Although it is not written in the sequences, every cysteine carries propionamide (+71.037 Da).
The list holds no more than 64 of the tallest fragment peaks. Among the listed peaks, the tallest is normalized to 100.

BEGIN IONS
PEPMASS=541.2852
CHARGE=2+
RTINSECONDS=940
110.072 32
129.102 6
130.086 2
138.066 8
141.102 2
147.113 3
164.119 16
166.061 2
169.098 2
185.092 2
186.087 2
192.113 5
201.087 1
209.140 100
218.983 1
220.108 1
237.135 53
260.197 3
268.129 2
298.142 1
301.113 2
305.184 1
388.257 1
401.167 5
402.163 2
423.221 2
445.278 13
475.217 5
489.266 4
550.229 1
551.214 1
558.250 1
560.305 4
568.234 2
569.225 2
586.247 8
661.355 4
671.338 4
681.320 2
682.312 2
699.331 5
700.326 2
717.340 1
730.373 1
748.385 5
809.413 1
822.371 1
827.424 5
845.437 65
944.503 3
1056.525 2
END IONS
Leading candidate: HVPSTDGQLK
Confidence: near certain
PTMs: none; Molecular formula: C46H76N14O16; Monoisotopic mass: 1080.5564 Da; Intensity explained: 81%; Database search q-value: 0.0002
Labelled peaks:
110.072 imm H
129.102 y1-18
130.086 y1-17
147.113 y1
185.092 int(PS)
186.087 int(GQ)
209.140 a2
237.135 b2
260.197 y2
301.113 int(DGQ)
388.257 y3
401.167 int(PSTD)
402.163 int(TDGQ)
423.221 y8^2
445.278 y4
560.305 y5
586.247 int(PSTDGQ)
661.355 y6
730.373 y7-18
748.385 y7
822.371 b8
827.424 y8-18
845.437 y8
944.503 y9

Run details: Peptides were produced with trypsin as the protease. These spectra were measured on Q Exactive.